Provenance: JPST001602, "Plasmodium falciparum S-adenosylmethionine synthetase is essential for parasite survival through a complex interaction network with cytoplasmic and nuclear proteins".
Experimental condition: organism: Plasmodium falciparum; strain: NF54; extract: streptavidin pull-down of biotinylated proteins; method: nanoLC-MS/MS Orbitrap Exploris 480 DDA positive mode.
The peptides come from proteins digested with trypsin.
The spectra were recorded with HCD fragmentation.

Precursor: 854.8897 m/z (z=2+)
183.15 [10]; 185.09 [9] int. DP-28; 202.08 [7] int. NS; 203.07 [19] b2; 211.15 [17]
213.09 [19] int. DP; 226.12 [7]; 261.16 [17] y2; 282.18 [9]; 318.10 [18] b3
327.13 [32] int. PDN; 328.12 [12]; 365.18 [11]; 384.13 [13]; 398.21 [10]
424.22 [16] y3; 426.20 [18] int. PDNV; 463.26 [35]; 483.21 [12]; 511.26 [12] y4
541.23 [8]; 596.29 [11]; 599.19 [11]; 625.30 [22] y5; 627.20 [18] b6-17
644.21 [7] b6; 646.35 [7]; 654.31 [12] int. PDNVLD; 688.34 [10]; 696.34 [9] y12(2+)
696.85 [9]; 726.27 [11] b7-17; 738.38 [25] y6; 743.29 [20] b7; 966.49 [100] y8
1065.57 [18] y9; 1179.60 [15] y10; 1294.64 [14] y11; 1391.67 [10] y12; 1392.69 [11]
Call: SDDPDNVLDLNSYNK (prob. 99%)
Modifications: none
Molecular formula: C71H109N19O30
Theoretical neutral mass: 1707.7588 Da
Precursor error: +3.6 ppm
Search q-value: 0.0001
Neutral mass: 1707.765 Da